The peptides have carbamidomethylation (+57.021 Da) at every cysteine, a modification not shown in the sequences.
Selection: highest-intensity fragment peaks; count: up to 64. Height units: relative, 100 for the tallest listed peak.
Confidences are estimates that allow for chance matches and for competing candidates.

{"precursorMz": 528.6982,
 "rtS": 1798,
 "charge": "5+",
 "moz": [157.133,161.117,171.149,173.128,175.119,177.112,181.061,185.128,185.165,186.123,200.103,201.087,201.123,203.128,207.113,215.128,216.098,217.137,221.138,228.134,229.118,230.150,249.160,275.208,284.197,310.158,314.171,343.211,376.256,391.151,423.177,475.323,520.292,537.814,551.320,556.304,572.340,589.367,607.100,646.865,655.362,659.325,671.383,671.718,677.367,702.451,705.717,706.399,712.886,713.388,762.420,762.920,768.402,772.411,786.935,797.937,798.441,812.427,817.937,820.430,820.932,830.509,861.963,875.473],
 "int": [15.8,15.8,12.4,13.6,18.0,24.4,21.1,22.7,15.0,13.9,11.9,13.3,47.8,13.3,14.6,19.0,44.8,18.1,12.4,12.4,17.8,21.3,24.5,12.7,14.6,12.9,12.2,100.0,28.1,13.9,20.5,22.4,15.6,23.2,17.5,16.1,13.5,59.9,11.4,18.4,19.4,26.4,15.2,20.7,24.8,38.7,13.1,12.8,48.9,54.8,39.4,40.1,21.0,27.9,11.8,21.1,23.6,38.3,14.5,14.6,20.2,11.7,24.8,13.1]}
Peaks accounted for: 275.208 is y2, 376.256 is y3, 475.323 is y4, 589.367 is y5, 702.451 is y6, 830.509 is y7, 671.383 is y18³⁺, 216.098 is b2, 820.430 is b15²⁺, 572.340 is y5-NH3, 314.171 is int AEL, 671.718 is y18³⁺ iso1, 820.932 is b15²⁺ iso1
Shortlist:
* SQAELVHVYSLRNAAVAQINVTKK (probable)
PTMs: none | Formula: C116H195N35O35 | Precursor error: -0.3 ppm | From protein: RE66761p (Tom70, Q8MT29) | Protein positions: 544-567 | Taxon: Drosophila melanogaster | Neutral mass: 2638.455 Da | Order not shown by the fragments: S1-Q2, A3-V6, H7-A15, V16-A17

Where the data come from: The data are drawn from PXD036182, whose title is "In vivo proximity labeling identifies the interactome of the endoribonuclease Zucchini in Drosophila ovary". Sample from Drosophila melanogaster. The sample: material: ovary; genotype: transgenic Zucchini-TurboID; treatment: bait: Zucchini-TurboID; extract: streptavidin-enriched biotinylated peptides. Digestion enzyme: trypsin. The measurements used Orbitrap Eclipse as the mass spectrometer and HCD for fragmentation.